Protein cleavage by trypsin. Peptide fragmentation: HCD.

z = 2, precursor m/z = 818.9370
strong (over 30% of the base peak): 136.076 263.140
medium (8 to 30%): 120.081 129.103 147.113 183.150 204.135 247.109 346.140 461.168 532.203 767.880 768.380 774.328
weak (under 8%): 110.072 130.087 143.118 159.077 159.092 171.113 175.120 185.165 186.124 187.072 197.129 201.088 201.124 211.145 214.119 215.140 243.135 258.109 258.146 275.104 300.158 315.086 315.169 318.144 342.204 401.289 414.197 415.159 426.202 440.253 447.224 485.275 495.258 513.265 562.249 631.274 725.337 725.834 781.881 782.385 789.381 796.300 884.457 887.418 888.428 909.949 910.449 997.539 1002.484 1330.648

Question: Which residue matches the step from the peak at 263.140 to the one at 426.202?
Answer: The match is tyrosine (Y): gap 163.062, residue mass 163.063.

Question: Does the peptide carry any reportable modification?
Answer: No reportable modification.

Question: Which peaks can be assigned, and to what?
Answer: 263.140 [y(2)], 426.202 [y(3)], 201.088 [b(2)], 300.158 [b(3)], 414.197 [b(4)], 513.265 [b(5)], 884.457 [b(9)], 997.539 [b(10)], 495.258 [b(5)-H2O], 485.275 [a(5)], 258.146 [internal SLG], 120.081 [immonium F], 136.076 [immonium Y]

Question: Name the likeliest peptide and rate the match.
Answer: EAVNVSLGNLLTYPF
Match confidence: probable, 90%

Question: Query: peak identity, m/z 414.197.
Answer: The ion at m/z 414.197 is b(4), corresponding to the first 4 residues (EAVN), charge 1+.

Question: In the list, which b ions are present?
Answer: b2, b3, b4, b5, b9 and b10.